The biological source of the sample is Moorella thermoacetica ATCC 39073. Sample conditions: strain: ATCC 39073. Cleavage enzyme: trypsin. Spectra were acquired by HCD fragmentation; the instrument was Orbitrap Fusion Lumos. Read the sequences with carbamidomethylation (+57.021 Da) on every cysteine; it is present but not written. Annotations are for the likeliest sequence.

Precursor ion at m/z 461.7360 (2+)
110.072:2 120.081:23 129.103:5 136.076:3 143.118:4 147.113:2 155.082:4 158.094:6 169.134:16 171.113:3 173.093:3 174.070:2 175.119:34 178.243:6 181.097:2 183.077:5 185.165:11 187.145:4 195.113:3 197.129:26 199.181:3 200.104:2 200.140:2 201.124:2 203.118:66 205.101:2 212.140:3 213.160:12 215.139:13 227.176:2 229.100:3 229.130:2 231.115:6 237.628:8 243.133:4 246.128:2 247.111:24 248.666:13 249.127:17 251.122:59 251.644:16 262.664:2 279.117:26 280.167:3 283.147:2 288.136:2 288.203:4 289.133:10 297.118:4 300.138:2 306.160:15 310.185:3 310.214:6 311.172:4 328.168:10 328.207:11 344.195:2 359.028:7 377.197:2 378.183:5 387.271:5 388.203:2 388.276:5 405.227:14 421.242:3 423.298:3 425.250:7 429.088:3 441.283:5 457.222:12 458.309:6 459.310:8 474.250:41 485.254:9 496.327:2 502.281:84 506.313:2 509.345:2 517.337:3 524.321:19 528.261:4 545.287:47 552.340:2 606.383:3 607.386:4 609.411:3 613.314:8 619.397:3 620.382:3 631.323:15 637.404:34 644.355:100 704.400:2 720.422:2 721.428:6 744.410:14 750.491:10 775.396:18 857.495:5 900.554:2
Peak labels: immonium F at 120.081, y1-NH3 at 158.094, y1 at 175.119, y2-NH3 at 229.130, y4++ at 237.628, a2 at 251.122, b2 at 279.117, int(APM) at 300.138, y3 at 377.197, b3 at 378.183, y7++ at 388.203, y4-NH3 at 457.222, y4 at 474.250, b5-H2O at 528.261, y5 at 545.287, y6 at 644.355, y7 at 775.396
Sequence: FMVAPMAR
Match probability: 99%
Modifications: none
Elemental formula: C41H67N11O9S2
Monoisotopic mass: 921.4565 Da
Mass error: +1.1 ppm
Share of listed intensity explained: 37%
Cleavages seen: 6 of 7
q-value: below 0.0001
Neutral mass: 921.457 Da
Probable second peptide in the scan: KAQPVLLEPVMR, charge 3, m/z 460.94; its peaks: b2 at 200.140, y2 at 306.160, y3 at 405.227, b4 at 425.250, y4 at 502.281, b5 at 524.321, y5 at 631.323, b6 at 637.404, y6 at 744.410, b7 at 750.491, y7 at 857.495